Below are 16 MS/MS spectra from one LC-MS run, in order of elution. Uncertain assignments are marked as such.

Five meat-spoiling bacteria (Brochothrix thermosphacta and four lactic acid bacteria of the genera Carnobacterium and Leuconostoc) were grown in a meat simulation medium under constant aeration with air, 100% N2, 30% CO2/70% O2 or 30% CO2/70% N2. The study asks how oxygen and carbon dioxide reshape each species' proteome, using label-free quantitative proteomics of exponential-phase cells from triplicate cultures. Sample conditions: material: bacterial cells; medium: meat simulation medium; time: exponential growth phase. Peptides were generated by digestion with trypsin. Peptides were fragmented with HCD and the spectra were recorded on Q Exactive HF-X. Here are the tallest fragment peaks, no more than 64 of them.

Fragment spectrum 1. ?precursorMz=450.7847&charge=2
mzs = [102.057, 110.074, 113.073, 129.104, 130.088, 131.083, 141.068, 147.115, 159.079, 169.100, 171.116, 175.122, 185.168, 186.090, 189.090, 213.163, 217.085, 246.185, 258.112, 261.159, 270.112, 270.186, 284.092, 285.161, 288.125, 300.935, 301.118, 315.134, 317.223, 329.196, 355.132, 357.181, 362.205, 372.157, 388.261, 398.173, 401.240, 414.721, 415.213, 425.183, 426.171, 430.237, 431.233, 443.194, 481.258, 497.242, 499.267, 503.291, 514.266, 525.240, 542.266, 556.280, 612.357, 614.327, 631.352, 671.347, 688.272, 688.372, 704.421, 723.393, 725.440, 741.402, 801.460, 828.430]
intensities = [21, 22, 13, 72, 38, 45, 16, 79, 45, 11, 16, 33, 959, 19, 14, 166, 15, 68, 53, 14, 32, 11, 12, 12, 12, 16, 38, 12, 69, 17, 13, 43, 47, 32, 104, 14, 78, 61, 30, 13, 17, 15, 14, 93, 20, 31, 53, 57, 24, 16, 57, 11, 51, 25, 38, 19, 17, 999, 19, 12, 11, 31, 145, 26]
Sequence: none found

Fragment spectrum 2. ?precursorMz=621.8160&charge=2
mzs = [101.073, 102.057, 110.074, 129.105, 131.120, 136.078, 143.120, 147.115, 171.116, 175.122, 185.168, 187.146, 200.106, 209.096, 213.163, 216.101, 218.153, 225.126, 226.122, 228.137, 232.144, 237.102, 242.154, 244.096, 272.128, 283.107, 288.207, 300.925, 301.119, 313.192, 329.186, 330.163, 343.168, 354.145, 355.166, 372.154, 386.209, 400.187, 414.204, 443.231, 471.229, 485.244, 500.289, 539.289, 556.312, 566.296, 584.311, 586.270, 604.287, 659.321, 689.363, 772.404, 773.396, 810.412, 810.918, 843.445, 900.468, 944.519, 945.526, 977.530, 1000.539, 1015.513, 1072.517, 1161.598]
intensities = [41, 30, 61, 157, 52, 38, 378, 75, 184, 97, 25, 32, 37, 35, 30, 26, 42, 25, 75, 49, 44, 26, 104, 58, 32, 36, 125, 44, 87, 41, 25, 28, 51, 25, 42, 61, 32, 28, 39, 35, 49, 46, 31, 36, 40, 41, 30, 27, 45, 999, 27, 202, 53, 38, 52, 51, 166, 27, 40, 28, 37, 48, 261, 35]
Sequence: AVGDGALPSNEGR, probability 99%
Protein: Alanine--tRNA ligase (alaS, A0A1D2KAI1)
Protein positions: 292-304
Peak assignments: E immonium (102.06), a2 (143.12), b2 (171.12), y1 (175.12), int NE-CO (216.10), b3 (228.14), y2 (232.14), int GAL (242.15), int NE (244.10), int VGD (272.13), int NEG-H2O (283.11), int NEG (301.12), y6++ (330.16), b4 (343.17), b5 (400.19), a6 (443.23), b6 (471.23), b7-H2O (566.30), b7 (584.31), y6 (659.32), y7 (772.40), y8 (843.45), y9 (900.47), y11 (1072.52)

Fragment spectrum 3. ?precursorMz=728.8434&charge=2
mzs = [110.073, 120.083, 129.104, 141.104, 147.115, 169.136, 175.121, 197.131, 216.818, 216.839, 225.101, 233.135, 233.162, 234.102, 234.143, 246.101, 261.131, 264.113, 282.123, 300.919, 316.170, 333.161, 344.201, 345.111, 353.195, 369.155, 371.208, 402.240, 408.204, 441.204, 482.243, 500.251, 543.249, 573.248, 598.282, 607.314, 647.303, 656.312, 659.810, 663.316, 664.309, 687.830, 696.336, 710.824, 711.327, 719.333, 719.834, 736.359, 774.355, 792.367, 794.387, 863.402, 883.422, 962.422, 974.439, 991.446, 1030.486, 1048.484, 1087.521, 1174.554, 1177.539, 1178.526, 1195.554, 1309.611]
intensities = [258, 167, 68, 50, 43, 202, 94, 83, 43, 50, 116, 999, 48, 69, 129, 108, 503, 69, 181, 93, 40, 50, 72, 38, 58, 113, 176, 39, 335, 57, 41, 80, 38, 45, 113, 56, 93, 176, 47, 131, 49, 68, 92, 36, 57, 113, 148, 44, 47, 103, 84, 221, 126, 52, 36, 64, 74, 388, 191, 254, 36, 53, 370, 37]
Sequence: M[Oxidation]LFGQAEYEHSK via the M+1 peak, probability 99%
Protein: Glycine--tRNA ligase alpha subunit (glyQ, A0A1D2K7X4)
Protein positions: 187-198
Peak assignments: H immonium (110.07), F immonium (120.08), y1-H2O (129.10), y1 (147.12), b2-CH4SO (197.13), int HS (225.10), a2 (233.14), b2 (261.13), int FGQ (333.16), b3-CH4SO (344.20), y3-H2O (353.20), y3 (371.21), b3 (408.20), y4-H2O (482.24), y4 (500.25), y10++ (598.28), b6-NH3 (647.30), y5 (663.32), prec-H2O++ (719.33), prec-NH3++ (719.83), y6-H2O (774.36), y6 (792.37), y7 (863.40), y8-NH3 (974.44), y8 (991.45), y9-H2O (1030.49), y9 (1048.48), y10-H2O (1177.54), y10-NH3 (1178.53), y10 (1195.55)

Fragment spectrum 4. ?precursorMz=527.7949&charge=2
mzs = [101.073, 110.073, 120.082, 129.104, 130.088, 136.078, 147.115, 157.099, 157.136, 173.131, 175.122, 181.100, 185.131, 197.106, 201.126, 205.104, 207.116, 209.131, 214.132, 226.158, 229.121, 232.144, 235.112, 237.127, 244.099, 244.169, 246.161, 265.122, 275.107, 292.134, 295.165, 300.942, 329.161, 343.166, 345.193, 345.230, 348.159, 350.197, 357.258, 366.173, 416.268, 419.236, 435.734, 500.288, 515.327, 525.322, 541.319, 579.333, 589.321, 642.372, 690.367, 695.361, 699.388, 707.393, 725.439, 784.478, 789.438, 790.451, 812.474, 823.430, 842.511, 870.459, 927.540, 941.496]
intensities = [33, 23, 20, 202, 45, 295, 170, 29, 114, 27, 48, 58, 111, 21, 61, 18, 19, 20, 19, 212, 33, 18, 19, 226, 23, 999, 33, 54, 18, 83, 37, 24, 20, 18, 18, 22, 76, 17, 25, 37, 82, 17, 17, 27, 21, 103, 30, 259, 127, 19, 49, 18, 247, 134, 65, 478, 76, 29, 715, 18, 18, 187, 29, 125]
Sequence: IAYQYAVAR, probability 99%
Protein: Glucose-6-phosphate isomerase (pgi, A0A1D2LA04)
Protein positions: 249-257
Peak assignments: Q immonium (101.07), Y immonium (136.08), a2 (157.14), y1 (175.12), b2 (185.13), y2 (246.16), y3 (345.23), y4 (416.27), y7++ (435.73), y5 (579.33), y6-NH3 (690.37), y6 (707.39), y7 (870.46), y8 (941.50)

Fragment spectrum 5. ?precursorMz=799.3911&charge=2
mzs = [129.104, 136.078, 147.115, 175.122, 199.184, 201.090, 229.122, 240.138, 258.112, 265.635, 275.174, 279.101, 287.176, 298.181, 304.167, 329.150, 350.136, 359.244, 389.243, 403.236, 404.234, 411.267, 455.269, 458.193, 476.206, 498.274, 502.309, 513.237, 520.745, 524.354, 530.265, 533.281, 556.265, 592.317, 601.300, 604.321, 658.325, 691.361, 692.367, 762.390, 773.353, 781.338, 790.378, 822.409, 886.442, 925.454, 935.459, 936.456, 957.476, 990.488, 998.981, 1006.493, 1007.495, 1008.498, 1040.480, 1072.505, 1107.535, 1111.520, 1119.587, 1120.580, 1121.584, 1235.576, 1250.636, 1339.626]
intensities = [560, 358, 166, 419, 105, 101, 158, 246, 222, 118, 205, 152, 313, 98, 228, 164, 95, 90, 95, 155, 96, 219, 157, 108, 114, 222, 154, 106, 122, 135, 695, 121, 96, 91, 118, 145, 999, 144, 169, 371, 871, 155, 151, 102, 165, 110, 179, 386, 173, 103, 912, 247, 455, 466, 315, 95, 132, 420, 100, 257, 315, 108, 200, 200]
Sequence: KETMDDMMIVQGAK via the M+1 peak, probability 85%
Protein: Demethylmenaquinone methyltransferase (menG, A0A1D2JWW0)
Protein positions: 43-56
Peak assignments: y1-H2O (129.10), y1 (147.12), b2-H2O (240.14), y3 (275.17), y4 (403.24), y5 (502.31), prec-NH3++ (790.38), y10 (1107.54), y12 (1339.63)

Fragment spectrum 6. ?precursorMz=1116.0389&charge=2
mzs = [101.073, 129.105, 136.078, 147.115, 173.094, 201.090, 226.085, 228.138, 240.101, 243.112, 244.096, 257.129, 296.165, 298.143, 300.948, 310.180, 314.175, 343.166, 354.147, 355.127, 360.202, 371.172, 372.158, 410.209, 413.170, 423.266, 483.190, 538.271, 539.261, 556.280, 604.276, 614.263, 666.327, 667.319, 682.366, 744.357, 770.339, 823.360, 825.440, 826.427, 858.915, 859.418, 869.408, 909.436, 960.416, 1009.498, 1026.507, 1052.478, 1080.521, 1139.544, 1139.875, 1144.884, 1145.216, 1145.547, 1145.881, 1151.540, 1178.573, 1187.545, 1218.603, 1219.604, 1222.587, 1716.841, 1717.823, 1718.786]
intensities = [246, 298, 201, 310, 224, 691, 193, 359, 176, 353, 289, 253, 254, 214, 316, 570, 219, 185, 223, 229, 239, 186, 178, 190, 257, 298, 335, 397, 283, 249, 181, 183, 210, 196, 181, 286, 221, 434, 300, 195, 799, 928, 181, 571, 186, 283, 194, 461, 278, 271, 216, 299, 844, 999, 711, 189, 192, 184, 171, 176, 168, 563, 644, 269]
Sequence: no confident match

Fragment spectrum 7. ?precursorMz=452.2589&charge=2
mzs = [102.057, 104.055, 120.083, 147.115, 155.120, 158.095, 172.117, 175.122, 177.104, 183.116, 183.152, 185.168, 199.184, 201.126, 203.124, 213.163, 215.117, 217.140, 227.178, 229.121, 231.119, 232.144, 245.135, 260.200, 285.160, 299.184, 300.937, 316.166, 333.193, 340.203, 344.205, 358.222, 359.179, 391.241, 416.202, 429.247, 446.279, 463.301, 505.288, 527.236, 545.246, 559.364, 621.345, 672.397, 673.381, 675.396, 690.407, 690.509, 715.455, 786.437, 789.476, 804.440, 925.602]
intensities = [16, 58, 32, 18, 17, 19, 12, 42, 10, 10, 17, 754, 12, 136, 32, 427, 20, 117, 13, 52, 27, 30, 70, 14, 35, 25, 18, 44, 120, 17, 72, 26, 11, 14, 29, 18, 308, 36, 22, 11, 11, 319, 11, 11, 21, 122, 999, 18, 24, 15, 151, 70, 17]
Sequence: VEGINMIK, probability 90%
Protein: Large ribosomal subunit protein uL24 (rplX, A0A1D2JVC5)
Protein positions: 35-42
Peak assignments: E immonium (102.06), M immonium (104.06), y1 (147.12), a2 (201.13), b2 (229.12), y2 (260.20), y3 (391.24), y4 (505.29), y6 (675.40), y7 (804.44)

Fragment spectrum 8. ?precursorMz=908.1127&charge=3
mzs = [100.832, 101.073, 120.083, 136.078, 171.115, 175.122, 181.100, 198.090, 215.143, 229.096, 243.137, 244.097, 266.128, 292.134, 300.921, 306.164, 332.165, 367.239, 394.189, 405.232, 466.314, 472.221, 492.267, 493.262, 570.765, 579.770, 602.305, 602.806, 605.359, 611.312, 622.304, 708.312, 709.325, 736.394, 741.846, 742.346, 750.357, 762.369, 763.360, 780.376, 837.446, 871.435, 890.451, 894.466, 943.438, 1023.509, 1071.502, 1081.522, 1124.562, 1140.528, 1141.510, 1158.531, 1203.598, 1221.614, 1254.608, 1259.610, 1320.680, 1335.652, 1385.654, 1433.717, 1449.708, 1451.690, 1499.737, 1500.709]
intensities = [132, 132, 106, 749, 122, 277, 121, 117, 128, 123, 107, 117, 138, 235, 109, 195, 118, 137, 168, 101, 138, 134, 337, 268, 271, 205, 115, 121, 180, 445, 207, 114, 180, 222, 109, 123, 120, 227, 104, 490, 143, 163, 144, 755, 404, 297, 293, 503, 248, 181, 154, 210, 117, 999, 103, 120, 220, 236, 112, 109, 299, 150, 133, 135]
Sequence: GAHGAVESAYQSINNPTEGTMLSVMR via the M+2 peak, probability 99%
Protein: Fatty acid-binding protein DegV (BTBSAS_20165, A0A1D2LSL7)
Protein positions: 113-138
Peak assignments: a2 (101.07), Y immonium (136.08), int AV (171.12), y1 (175.12), int NN (229.10), b3 (266.13), int YQ (292.13), y2 (306.16), b5 (394.19), y3 (405.23), b10++ (472.22), y4 (492.27), b6 (493.26), b12-H2O++ (570.77), b12++ (579.77), y11-H2O++ (602.31), y11-H2O++ isotope (602.81), y5 (605.36), y11++ (611.31), b7 (622.30), y6 (736.39), b15-NH3++ (741.85), b15-NH3++ isotope (742.35), b15++ (750.36), b9-H2O (762.37), b9 (780.38), y7 (837.45), y8 (894.47), b10 (943.44), y9 (1023.51), b11 (1071.50), y10 (1124.56), b12-H2O (1140.53), b12-NH3 (1141.51), b12 (1158.53), y11-H2O (1203.60), y11 (1221.61), y12 (1335.65), b14 (1385.65), y13 (1449.71)

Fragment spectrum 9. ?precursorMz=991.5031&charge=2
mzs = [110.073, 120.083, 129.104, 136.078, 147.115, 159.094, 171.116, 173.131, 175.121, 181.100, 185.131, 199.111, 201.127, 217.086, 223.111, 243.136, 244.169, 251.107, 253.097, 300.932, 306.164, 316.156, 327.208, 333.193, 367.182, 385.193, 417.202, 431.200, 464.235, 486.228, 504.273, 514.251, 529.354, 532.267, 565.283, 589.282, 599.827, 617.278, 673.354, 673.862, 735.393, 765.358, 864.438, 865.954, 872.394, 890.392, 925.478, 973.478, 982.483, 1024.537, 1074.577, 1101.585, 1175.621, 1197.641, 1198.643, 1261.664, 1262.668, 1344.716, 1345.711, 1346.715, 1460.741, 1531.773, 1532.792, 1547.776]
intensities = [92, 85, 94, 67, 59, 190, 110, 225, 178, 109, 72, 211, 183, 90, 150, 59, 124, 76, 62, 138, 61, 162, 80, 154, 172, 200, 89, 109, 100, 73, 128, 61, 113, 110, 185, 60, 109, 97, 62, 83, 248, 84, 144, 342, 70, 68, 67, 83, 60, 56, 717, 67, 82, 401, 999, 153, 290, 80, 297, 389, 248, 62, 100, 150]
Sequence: SYPTWFPN[Deamidated]ENVDQIIR via the M+2 peak, probability 45% / SYPTWFPNEN[Deamidated]VDQIIR via the M+2 peak, probability 40%
Protein: DNA mismatch repair protein MutL (mutL, A0A2X0S420)
Protein positions: 523-538
Peak assignments, taking the likeliest candidate: F immonium (120.08), Y immonium (136.08), W immonium (159.09), y1 (175.12), a2 (223.11), b2 (251.11), b4-H2O (431.20), y4 (529.35), y10++ (599.83), b5-H2O (617.28), y11++ (673.35), y11++ isotope (673.86), y9 (1101.59), y10 (1198.64), y11 (1345.71), y11 isotope (1346.72), y12 (1531.77)

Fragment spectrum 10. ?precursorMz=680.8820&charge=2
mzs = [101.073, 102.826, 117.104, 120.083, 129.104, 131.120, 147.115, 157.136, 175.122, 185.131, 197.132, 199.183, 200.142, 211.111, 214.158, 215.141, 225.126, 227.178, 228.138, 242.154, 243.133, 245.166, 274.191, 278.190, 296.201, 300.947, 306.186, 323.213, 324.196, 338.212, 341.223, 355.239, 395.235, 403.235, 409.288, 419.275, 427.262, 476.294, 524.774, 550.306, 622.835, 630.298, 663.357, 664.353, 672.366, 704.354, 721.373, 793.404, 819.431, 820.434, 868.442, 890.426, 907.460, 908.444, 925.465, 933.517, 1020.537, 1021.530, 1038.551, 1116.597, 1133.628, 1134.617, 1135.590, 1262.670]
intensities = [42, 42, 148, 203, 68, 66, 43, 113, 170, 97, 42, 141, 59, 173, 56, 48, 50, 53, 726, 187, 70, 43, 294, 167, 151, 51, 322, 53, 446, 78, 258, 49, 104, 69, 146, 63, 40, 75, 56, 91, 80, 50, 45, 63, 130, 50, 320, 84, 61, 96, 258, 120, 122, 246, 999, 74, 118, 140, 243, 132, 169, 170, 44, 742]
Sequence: none found

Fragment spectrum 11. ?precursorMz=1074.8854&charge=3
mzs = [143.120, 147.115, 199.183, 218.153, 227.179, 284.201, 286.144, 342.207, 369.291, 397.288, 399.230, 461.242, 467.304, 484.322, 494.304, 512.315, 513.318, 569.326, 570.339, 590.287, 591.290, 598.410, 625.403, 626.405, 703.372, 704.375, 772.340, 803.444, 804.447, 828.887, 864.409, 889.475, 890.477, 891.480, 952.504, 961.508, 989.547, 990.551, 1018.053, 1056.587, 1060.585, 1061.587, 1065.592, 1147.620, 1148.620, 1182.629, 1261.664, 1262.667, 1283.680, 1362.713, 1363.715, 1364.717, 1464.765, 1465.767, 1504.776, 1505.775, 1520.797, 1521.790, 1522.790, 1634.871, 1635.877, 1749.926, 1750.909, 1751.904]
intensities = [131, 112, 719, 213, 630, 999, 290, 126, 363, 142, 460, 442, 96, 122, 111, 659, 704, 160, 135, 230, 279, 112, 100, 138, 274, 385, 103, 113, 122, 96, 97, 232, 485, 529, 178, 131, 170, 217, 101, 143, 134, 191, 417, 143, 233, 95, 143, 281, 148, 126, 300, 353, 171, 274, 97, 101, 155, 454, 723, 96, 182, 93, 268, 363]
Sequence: AYATHEGDTGSPEVQIAVLTADINSLN[Deamidated]GHLK, probability 35% / AYATHEGDTGSPEVQIAVLTADIN[Deamidated]SLNGHLK, probability 5%
Localization is not certain.
Peak assignments, taking the likeliest candidate: y1 (147.12), b16++ (828.89), b17++ (864.41), y11 (1182.63), y12 (1283.68)

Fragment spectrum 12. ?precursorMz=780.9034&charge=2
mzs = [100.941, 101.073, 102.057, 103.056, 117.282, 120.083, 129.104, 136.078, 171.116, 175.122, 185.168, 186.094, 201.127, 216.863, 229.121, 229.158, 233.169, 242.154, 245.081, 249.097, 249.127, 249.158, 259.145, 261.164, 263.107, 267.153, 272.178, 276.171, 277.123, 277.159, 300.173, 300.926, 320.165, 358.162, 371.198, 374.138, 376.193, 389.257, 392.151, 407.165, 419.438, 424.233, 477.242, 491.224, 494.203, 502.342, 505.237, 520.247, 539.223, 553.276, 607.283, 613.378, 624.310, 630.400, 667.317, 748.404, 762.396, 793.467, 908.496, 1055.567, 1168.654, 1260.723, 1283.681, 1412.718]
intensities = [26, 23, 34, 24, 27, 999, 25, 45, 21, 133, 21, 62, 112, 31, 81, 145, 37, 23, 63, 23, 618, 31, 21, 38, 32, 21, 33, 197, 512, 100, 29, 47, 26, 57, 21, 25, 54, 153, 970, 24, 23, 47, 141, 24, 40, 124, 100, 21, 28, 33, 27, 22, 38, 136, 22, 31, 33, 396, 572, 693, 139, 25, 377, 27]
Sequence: FEDLFDYQLITR via the M+1 peak, probability 99%
Protein: LysR family transcriptional regulator (BTBSAS_80106, A0A1D2LWC2)
Protein positions: 179-190
Peak assignments: Q immonium (101.07), E immonium (102.06), F immonium (120.08), Y immonium (136.08), y1 (175.12), int DL-CO (201.13), int DL (229.12), int LF-CO (233.17), int QL (242.15), int ED (245.08), a2 (249.13), y2-NH3 (259.15), int LF (261.16), int FD (263.11), y2 (276.17), b2 (277.12), b3-H2O (374.14), int DLF (376.19), y3 (389.26), b3 (392.15), int DYQ (407.17), a4 (477.24), int DLFD (491.22), y4 (502.34), b4 (505.24), int DYQL (520.25), y5-NH3 (613.38), y5 (630.40), y6 (793.47), y7 (908.50), y8 (1055.57), y9 (1168.65), y10 (1283.68), y11 (1412.72)

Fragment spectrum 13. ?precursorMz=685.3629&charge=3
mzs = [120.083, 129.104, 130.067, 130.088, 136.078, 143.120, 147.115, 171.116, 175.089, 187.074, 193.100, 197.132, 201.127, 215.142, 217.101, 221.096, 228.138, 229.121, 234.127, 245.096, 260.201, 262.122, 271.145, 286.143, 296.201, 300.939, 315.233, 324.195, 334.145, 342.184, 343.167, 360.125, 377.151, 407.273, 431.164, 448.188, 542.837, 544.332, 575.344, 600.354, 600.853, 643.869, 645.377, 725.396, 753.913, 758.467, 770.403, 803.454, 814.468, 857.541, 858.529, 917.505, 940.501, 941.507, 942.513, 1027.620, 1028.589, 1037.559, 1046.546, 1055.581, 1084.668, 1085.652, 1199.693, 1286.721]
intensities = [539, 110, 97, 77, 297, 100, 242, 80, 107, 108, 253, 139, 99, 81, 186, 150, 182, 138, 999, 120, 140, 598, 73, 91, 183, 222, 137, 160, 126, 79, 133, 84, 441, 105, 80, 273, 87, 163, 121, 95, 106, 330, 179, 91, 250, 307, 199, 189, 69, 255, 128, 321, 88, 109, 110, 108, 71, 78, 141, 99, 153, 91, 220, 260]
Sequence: NFDAVGYSN[Deamidated]GGLVLTHFLK via the M+1 peak, probability 90%
Peak assignments: F immonium (120.08), y1-H2O (129.10), y1-NH3 (130.09), Y immonium (136.08), int AV-CO (143.12), y1 (147.12), int AV (171.12), int DA (187.07), int GY-CO (193.10), int LT-H2O (197.13), int LT (215.14), int GY (221.10), int AVG (228.14), a2 (234.13), b2-NH3 (245.10), y2 (260.20), b2 (262.12), int DAV (286.14), int FDA (334.15), int DAVG (343.17), b3-NH3 (360.13), b3 (377.15), y3 (407.27), b4-NH3 (431.16), b4 (448.19), y10++ (542.84), y4 (544.33), y11++ (600.35), y11++ isotope (600.85), y12++ (643.87), y5 (645.38), y13++ (725.40), y14++ (753.91), y6 (758.47), y15++ (803.45), y7 (857.54), y10 (1084.67), y11 (1199.69), y12 (1286.72)

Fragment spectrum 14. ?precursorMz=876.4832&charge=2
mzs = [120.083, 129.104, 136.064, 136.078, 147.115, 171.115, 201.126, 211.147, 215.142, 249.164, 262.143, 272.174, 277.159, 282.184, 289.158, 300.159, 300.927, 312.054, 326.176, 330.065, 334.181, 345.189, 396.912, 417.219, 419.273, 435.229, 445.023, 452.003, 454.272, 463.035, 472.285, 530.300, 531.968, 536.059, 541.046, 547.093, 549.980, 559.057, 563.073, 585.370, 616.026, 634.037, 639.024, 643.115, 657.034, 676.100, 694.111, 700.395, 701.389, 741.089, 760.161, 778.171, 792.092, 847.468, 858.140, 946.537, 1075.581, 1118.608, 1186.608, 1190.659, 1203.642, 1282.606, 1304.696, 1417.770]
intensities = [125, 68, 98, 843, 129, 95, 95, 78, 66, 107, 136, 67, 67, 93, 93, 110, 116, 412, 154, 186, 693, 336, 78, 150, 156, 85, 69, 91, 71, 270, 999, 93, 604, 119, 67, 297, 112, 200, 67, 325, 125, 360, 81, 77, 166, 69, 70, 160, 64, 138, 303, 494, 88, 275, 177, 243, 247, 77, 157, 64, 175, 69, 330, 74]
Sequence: IGYLTQEVFDLPLDK via the M+1 peak, probability 99%
Peak assignments: F immonium (120.08), y1-H2O (129.10), Y immonium (136.08), y1 (147.12), b2 (171.12), int LP (211.15), int LT (215.14), int YL-CO (249.16), y2 (262.14), int YL (277.16), int DLP (326.18), b3 (334.18), int GYLT (435.23), y4-H2O (454.27), y4 (472.29), b5-H2O (530.30), y5 (585.37), y6 (700.40), y7 (847.47), y8 (946.54), y9 (1075.58), y10-NH3 (1186.61), y10 (1203.64), y11 (1304.70), y12 (1417.77)

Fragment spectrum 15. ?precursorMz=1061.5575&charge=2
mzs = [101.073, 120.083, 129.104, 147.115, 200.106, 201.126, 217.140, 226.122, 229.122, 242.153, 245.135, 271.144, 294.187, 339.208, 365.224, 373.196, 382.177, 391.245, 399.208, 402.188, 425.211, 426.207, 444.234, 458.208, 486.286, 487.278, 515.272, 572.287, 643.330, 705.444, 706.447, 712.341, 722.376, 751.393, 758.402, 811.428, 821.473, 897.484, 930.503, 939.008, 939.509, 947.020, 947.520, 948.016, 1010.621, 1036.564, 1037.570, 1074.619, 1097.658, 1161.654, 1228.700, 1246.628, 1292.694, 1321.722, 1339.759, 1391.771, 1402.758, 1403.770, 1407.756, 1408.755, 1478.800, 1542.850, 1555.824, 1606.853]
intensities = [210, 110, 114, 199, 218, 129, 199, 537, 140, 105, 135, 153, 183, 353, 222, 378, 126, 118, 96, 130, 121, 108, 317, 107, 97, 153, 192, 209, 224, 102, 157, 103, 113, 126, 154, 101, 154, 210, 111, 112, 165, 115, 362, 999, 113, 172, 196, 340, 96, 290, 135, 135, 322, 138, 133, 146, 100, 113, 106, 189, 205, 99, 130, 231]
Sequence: MIQAAGASVMSPLLM[Oxidation]NVMLK via the M+1 peak, probability 85%
Protein: MFS transporter (BTBSAS_140047, A0A1D2LPV2)
Protein positions: 109-128
Peak assignments: Q immonium (101.07), y1-H2O (129.10), y1 (147.12), int AAG (200.11), a2 (217.14), b2 (245.14), int QAA (271.14), b3 (373.20), y3 (391.25), b4 (444.23), a5 (487.28), b5 (515.27), b7 (643.33), y6 (751.39), b9-H2O (811.43), y18++ (939.01), y18++ isotope (939.51), y9-CH4SO (1010.62), y9 (1074.62), y10-CH4SO (1097.66), y10 (1161.65), y11-CH4SO (1228.70), y11 (1292.69), y12 (1391.77), y13 (1478.80), y15-CH4SO (1542.85), y15 (1606.85)

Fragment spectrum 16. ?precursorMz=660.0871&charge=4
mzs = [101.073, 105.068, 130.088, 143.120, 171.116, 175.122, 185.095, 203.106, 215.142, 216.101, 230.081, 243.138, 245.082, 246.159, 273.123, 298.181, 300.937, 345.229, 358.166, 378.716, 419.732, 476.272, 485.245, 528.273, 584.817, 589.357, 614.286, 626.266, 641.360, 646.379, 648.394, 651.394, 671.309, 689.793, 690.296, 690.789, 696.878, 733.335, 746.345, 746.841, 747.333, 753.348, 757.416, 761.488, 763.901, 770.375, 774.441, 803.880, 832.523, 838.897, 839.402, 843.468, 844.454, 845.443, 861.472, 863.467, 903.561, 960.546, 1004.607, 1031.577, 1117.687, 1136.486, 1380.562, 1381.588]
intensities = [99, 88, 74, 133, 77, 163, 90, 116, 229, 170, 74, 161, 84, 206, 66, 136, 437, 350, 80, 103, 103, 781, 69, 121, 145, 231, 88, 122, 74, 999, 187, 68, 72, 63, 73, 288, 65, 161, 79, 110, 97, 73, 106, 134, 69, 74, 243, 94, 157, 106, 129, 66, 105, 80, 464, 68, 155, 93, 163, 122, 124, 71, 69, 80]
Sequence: IENQEGVDNIDEILAVSQGLMVAR, carrying an aluminium ion in place of three protons (+23.958 Da) at an undetermined site, probability 90%
Protein: Pyruvate kinase (pyk, A0A1D2LXA8)
Protein positions: 222-245
Peak assignments: Q immonium (101.07), int AV-CO (143.12), int AV (171.12), y1 (175.12), a2 (215.14), int SQ (216.10), b2 (243.14), int DE (245.08), y2 (246.16), int SQG (273.12), y3 (345.23), int IDE (358.17), y4 (476.27), b4 (485.25), y5 (589.36), b5 (614.29), y6 (646.38), b6 (671.31), b7-NH3 (753.35), y7-NH3 (757.42), b7 (770.38), y7 (774.44), y8-H2O (843.47), y8-NH3 (844.45), y8 (861.47), y9 (960.55), y10 (1031.58), b10 (1136.49), b12 (1380.56)